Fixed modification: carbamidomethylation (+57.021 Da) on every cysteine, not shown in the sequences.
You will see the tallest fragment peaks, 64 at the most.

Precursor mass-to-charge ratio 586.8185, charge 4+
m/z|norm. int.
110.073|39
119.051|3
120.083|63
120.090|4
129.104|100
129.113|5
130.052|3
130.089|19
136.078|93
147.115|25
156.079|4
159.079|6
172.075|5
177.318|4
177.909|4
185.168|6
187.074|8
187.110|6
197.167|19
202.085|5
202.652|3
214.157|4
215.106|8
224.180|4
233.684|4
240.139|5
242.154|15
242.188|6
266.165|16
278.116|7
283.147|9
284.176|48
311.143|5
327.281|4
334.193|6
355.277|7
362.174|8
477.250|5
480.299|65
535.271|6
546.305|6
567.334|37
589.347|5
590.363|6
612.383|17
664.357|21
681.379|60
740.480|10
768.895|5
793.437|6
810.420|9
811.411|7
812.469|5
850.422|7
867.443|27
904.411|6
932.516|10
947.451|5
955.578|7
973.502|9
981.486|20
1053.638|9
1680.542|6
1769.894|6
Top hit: KILQEKVDVFYNGENSPVHK (prob. 99%)
Modified residues: none; Monoisotopic mass: 2343.2223 Da; Precursor error: +9.6 ppm; Intensity explained: 83%; Bonds covered: 13 of 19; Source protein: Mitochondrial translation release factor in rescue (MTRFR, Q9H3J6); Position in protein: 110-129; Protein's organism: Homo sapiens; Measured neutral mass: 2343.245 Da; Residues whose order the peaks leave open: K1-I2, Q4-E5, V7-V9, F10-Y11, P17-V18
Peak identities: immonium H = 110.073, immonium F = 120.083, y1-H2O+ = 129.104, y1-NH3+ = 130.089, immonium Y = 136.078, y1+ = 147.115, int(GE-CO) = 159.079, int(NG) = 172.075, int(GE) = 187.074, int(VD-CO) = 187.110, int(NS) = 202.085, int(LQ-CO) = 214.157, int(VD) = 215.106, b2-H2O+ = 224.180, int(LQ) = 242.154, b2+ = 242.188, y2-H2O+ = 266.165, int(YN) = 278.116, int(FY-CO) = 283.147, y2+ = 284.176, int(FY) = 311.143, a3+ = 327.281, int(PVH) = 334.193, b3+ = 355.277, int(DVF) = 362.174, y4+ = 480.299, y5+ = 567.334, b5+ = 612.383, y6-NH3+ = 664.357, y6+ = 681.379, b6+ = 740.480, y7+ = 810.420, y8-NH3+ = 850.422, y8+ = 867.443, y9+ = 981.486, b9+ = 1053.638

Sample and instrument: The biological material was derived from Homo sapiens. Protein cleavage by trypsin. The method of fragmentation was HCD.